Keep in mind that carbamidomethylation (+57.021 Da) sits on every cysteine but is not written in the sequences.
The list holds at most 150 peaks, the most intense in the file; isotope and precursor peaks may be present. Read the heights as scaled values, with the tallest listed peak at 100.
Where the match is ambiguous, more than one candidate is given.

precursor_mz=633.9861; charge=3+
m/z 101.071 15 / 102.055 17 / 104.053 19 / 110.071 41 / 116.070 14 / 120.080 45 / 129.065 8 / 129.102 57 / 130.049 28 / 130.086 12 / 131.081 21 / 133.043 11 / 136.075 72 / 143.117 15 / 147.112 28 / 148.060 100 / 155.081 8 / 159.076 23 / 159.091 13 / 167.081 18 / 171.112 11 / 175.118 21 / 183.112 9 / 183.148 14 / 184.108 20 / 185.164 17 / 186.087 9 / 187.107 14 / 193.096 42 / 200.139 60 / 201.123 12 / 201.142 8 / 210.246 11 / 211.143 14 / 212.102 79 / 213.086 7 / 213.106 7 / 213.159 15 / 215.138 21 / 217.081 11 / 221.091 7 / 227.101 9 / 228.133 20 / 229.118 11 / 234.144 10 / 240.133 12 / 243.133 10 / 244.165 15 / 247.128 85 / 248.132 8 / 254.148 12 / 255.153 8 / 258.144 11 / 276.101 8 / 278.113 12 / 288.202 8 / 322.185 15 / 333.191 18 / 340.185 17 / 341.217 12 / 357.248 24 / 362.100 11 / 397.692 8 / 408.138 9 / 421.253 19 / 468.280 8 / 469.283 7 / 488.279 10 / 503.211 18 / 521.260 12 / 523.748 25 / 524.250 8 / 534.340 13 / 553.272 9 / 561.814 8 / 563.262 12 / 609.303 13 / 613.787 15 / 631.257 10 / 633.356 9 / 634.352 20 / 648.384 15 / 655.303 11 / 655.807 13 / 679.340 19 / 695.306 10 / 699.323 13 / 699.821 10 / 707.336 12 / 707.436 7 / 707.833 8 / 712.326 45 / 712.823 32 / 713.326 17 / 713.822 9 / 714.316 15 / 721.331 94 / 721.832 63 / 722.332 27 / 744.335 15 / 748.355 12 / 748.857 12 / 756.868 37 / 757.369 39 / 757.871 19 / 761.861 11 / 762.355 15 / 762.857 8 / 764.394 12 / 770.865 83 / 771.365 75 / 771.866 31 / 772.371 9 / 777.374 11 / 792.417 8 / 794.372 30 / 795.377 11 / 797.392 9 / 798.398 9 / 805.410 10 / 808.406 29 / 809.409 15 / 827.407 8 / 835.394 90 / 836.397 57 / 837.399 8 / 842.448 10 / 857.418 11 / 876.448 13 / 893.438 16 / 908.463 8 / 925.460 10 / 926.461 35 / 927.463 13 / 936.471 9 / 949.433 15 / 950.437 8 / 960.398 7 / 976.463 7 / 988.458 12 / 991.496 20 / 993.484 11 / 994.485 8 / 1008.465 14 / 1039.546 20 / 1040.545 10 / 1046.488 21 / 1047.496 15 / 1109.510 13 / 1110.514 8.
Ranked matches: {"VSGNHLADIGQCNLVFR": "very likely, 90%"}
Modified residues: only the fixed ones; Calculated monoisotopic mass: 1898.9421 Da; Mass error: -3.0 ppm; Bonds covered: 11 of 16; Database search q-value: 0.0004; Peptide ends: one end was not made by the enzyme
Explained peaks: 175.118 y1, 322.185 y2, 421.253 y3, 534.340 y4, 648.384 y5, 808.406 y6, 936.471 y7, 993.484 y8, 857.418 y15²⁺, 187.107 b2, 679.340 b7, 340.185 b7²⁺, 794.372 b8, 397.692 b8²⁺, 976.463 y8-NH3, 101.071 imm(Q), 110.071 imm(H), 120.080 imm(F), 133.043 imm(C(cam)), 795.377 b8 isotope, 809.409 y6 isotope, 994.485 y8 isotope

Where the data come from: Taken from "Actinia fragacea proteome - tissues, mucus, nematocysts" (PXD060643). Biological source: Actinia fragacea. Proteome survey of the sea anemone Actinia fragacea, comparing the venomous nematocyst extract with four tissues (acrorhagi, tentacles, mesenteric filaments, column) and mucus secretion. Nematocysts were isolated from pooled tentacles of specimen batches, and tissues and mucus were dissected from three specimens, to catalogue toxins, antimicrobial peptides and other bioactive proteins. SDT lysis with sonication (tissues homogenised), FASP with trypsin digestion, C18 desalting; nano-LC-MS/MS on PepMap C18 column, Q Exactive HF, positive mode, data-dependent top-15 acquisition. Experimental condition: extract: SDT buffer protein extract, trypsin digest. Cleavage enzyme: trypsin. Acquisition was done on Q Exactive HF.